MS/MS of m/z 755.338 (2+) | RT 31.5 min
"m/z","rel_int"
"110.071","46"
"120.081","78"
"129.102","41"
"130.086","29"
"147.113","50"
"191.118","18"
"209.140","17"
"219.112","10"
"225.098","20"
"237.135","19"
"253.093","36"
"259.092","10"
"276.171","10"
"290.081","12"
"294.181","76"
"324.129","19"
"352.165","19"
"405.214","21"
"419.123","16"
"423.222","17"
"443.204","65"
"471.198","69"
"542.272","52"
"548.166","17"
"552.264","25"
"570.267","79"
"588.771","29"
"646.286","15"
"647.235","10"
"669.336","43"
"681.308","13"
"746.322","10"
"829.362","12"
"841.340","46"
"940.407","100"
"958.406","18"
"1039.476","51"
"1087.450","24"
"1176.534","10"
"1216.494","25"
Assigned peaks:
110.071 → imm H
120.081 → imm F
129.102 → y1-H2O
130.086 → y1-NH3
147.113 → y1
191.118 → a2
209.140 → int. HV-CO
219.112 → b2
225.098 → int. DH-CO
237.135 → int. HV
253.093 → int. DH
259.092 → int. EE
276.171 → y2-H2O
290.081 → int. C(cam)E
294.181 → y2
324.129 → int. ADH
405.214 → y3-H2O
419.123 → int. C(cam)EE
423.222 → y3
443.204 → a4
471.198 → b4
542.272 → a5
548.166 → int. C(cam)EEE
552.264 → y4
570.267 → b5
588.771 → y9^2
646.286 → y10^2
669.336 → b6
681.308 → y5
829.362 → b7
841.340 → y6
940.407 → y7
958.406 → b8
1039.476 → y8
1087.450 → b9
1176.534 → y9
1216.494 → b10
Suggested sequence: FADHVVC(cam)EEEFK
Posterior probability: 99%
Mods: carbamidomethylation on C7
Matched intensity: 97%
Neutral mass: 1508.661 Da

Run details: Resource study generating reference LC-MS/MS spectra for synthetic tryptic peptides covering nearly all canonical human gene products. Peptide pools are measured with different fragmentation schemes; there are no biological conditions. Conditions of this sample: run type: standard. How were the ions fragmented? By HCD. No biological sample was used; the peptides were synthesised.